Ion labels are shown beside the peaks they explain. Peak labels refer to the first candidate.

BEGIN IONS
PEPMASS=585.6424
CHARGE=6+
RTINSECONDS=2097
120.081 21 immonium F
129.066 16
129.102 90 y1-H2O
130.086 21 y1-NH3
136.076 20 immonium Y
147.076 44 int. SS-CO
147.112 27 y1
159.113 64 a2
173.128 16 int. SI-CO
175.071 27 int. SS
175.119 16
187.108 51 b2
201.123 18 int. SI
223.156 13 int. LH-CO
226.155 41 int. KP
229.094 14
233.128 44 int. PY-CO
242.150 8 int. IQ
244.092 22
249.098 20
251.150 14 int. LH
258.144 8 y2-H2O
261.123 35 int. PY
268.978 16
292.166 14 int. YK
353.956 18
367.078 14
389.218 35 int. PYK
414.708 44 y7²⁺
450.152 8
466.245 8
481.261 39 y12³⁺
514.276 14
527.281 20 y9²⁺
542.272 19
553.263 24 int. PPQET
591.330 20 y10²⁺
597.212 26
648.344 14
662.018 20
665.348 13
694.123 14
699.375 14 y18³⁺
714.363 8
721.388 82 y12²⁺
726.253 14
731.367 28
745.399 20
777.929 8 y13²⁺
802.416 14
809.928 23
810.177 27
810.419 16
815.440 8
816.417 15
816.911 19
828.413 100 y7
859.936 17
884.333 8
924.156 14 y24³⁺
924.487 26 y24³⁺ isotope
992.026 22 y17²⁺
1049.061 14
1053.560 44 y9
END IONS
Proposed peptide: VSSSIQHPETPLHISGFHLPYKPKPPQETEK
Certainty: very likely, 90%
Modified residues: none | Formula: C160H246N42O47 | Error: -1.2 ppm | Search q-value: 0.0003 | Measured neutral mass: 3507.811 Da | Residues whose order the peaks leave open: V1-S2, S3-H7, P8-H13, S15-H18, P20-Y21, P23-K24, P25-E30

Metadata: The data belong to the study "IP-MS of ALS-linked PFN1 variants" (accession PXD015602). Taxonomy: Homo sapiens. Digested with trypsin. The instrument in this experiment was Q Exactive; ions were fragmented by HCD.